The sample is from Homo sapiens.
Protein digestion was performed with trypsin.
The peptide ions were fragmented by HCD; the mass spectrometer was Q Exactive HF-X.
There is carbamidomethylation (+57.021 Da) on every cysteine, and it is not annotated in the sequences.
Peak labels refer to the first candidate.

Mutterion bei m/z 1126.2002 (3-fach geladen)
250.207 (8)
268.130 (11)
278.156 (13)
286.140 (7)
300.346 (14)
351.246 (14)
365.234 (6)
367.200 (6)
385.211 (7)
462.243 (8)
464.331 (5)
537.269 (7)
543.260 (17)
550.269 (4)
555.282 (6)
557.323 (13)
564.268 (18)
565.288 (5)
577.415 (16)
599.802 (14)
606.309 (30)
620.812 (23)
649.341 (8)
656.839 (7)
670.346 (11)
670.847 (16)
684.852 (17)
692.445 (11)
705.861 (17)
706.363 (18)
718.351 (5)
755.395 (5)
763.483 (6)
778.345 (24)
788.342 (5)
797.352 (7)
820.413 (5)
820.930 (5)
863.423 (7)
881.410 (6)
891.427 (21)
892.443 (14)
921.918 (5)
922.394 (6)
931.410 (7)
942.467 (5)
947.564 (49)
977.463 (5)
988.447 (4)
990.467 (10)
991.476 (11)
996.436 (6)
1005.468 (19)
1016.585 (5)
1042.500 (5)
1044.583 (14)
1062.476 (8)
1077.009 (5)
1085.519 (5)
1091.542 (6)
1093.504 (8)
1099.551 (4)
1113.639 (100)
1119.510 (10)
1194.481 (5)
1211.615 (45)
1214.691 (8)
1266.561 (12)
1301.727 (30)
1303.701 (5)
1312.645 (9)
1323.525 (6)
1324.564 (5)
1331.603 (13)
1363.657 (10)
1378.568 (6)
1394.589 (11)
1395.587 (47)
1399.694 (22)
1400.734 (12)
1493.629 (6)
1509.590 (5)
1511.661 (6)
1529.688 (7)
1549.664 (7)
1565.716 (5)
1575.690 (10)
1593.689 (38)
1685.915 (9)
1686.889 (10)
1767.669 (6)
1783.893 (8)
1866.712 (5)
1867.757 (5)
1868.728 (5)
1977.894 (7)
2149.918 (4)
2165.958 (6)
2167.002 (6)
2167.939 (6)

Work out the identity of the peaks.
- 351.246: y(3)+
- 464.331: y(4)+
- 577.415: y(5)+
- 692.445: y(6)+
- 763.483: y(7)+
- 947.564: y(9)+
- 1211.615: y(11)+
- 606.309: y(11)++
- 1312.645: y(12)+
- 656.839: y(12)++
- 1399.694: y(13)+
- 1783.893: y(17)+
- 892.443: y(17)++
- 278.156: b(2)+
- 462.243: b(4)+
- 778.345: b(7)+
- 891.427: b(8)+
- 1005.468: b(9)+
- 1062.476: b(10)+
- 1119.510: b(11)+
- 1266.561: b(12)+
- 1395.587: b(13)+
- 1593.689: b(15)+
- 797.352: b(15)++
- 1977.894: b(19)+
- 2165.958: b(21)+
- 1016.585: y(10)-H3PO4+
- 1113.639: y(11)-H3PO4+
- 557.323: y(11)-H3PO4++
- 1214.691: y(12)-H3PO4+
- 1301.727: y(13)-H3PO4+
- 1685.915: y(17)-H3PO4+
- 988.447: b(9)-NH3+
- 1378.568: b(13)-NH3+
- 1529.688: b(15)-CH4SO+
- 1575.690: b(15)-H2O+
- 788.342: b(15)-H2O++
- 931.410: b(18)-NH3++
- 268.130: int TPS-H2O
- 286.140: int TPS
- 385.211: int PSTV

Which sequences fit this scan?
R[Label:13C(6)]DPSSNDINGGM[Oxidation]EPTPSTVSTPS[Phospho]PSADLLGLR[Label:13C(6)] [99%]

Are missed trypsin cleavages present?
Count: 0.

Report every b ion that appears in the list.
b2, b4, b7, b8, b9, b10, b11, b12, b13, b15, b19 and b21.